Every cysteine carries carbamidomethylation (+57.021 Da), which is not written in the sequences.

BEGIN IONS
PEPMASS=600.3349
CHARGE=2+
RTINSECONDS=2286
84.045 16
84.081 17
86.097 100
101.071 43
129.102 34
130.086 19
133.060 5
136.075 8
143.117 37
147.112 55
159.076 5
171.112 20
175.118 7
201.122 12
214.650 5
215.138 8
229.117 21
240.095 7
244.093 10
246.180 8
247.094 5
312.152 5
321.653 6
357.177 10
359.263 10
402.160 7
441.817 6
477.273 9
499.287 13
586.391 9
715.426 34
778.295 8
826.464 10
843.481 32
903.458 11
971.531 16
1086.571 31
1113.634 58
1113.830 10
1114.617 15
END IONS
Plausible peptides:
  LDQQENLLVK (confidence 0.99)
Modified residues: none; Chemical formula: C52H90N14O18; From protein: RING-type domain-containing protein (GSPATT00018723001, A0DNA1); Organism: Paramecium tetraurelia; Observed mass: 1198.655 Da
Ion assignments: E-H2O immonium 84.045; K-NH3 immonium 84.081; L/I immonium 86.097; Q immonium 101.071; y(1)-H2O 129.102; y(1)-NH3 130.086; y(1) 147.112; a(2) 201.122; b(2) 229.117; internal DQ 244.093; y(2) 246.180; b(3) 357.177; y(3) 359.263; y(8)-H2O^2 477.273; y(5) 586.391; y(6) 715.426; y(7)-NH3 826.464; y(7) 843.481; y(8) 971.531; y(9) 1086.571

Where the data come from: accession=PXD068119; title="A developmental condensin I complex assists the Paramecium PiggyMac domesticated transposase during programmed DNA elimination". The sample material stems from Paramecium tetraurelia. Enzyme: trypsin. Which instrument? timsTOF Pro 2.